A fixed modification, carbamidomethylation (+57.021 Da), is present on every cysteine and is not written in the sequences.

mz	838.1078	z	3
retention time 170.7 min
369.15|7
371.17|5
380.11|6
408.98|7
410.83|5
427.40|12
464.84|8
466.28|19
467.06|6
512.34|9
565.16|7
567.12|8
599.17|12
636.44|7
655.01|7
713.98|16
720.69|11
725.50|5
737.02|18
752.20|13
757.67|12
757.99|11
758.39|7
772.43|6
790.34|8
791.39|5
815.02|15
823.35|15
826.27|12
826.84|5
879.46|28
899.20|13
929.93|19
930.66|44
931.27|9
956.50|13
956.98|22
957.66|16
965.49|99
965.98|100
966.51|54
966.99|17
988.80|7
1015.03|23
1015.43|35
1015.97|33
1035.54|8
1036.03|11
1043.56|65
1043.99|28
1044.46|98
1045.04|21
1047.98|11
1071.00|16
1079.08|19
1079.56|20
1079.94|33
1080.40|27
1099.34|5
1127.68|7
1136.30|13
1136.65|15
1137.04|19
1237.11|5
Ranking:
1. ELLAGVATNTAYLDGLM[+15.9949]KPYLSR (confidence 90%)
Modified residues: oxidation on M17 | Chemical formula: C112H182N28O35S | Calculated mass: 2511.3043 Da | Precursor mass error: -1.1 ppm | Taxon: Escherichia coli | Residues the ladder does not order: E1-L2, N9-Y12, L13-D14, G15-R23
Ion assignments: 965.98 is y17 2+, 1043.56 is y19 2+, 1015.43 is y18 2+, 879.46 is y15 2+, 1080.40 is y9, 466.28 is b5-H2O, 929.93 is y16 2+, 1079.08 is y20 2+, 427.40 is b4, 757.67 is y21 3+, 512.34 is y8 2+ or b11-H2O 2+, 636.44 is b7-H2O, 655.01 is y11 2+

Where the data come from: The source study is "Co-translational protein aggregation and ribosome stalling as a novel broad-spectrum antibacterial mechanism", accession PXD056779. The biological material was derived from Escherichia coli. The sample: material: cells. The proteins had been digested by trypsin. Spectrometer: LTQ Orbitrap Elite. Fragments were measured at unit resolution, so match them within 0.5 m/z.